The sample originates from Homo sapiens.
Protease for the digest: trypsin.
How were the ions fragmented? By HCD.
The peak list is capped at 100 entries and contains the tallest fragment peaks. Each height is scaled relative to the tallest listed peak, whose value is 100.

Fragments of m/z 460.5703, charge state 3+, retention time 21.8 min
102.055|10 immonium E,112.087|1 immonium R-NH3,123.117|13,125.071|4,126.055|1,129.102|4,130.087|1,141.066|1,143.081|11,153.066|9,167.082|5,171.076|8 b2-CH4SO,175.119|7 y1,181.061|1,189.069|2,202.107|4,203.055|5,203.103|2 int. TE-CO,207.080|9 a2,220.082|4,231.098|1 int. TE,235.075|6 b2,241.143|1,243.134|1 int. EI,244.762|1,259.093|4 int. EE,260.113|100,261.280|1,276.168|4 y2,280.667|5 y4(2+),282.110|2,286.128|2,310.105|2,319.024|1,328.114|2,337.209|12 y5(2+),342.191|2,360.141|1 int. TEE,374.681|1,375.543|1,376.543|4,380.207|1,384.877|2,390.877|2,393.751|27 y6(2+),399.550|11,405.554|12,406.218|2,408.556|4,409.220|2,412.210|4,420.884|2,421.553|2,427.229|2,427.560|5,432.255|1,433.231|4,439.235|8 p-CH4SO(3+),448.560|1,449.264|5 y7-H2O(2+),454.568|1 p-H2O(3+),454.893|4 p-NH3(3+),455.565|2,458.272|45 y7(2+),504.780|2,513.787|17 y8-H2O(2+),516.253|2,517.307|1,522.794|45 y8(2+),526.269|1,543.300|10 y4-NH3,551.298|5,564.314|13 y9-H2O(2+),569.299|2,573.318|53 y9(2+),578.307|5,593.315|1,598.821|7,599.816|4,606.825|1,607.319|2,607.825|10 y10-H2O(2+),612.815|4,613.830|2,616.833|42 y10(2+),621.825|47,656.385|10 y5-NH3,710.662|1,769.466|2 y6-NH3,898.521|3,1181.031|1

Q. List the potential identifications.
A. M[Oxidation]STEEIIQRTR, probability 99%

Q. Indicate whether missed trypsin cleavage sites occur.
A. Yes, 1: after R9.